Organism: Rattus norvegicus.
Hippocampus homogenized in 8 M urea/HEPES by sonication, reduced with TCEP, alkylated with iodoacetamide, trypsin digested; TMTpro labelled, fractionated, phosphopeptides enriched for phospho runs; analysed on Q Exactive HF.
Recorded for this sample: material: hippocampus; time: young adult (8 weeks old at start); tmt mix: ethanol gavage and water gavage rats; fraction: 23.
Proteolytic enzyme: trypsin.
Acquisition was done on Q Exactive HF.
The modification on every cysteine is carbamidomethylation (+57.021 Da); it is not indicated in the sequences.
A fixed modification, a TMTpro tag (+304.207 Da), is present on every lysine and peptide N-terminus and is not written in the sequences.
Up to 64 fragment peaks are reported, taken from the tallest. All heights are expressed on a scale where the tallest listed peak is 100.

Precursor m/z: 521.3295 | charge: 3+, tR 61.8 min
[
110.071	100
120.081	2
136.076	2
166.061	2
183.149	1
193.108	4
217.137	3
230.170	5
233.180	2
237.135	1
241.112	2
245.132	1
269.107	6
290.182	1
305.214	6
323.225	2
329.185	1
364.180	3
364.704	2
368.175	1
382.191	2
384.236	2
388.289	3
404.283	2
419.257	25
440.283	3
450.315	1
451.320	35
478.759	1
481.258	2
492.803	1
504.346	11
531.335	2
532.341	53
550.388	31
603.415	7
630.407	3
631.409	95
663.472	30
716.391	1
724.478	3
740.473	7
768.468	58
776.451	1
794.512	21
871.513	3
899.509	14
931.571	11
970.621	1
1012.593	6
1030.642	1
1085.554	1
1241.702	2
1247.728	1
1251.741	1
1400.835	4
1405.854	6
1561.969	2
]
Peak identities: {"451.320": "y(1) +K", "550.388": "y(2) +V", "663.472": "y(3) +L", "794.512": "y(4) +M", "931.571": "y(5) +H", "1030.642": "y(6) +V", "419.257": "b(1) +N", "532.341": "b(2) +I", "631.409": "b(3) +V", "768.468": "b(4) +H", "899.509": "b(5) +M", "1012.593": "b(6) +L", "504.346": "a(2)", "603.415": "a(3)", "740.473": "a(4)", "871.513": "a(5)", "1561.969": "p", "217.137": "internal ML-CO", "237.135": "internal VH", "241.112": "internal HM-CO", "245.132": "internal ML", "269.107": "internal HM", "368.175": "internal VHM", "382.191": "internal HML", "481.258": "internal IVHM", "110.071": "H immonium", "305.214": "cleaved tag"}
Top hit: NIVHMLVK
Match probability: 0.99
Modifications: only the fixed ones
Chemical formula: C59[13C]14H126N14[15N]4O16S
Theoretical neutral mass: 1560.9671 Da
Explained intensity: 89%
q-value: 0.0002
Observed mass: 1560.967 Da
Order not fixed by the main ion series: none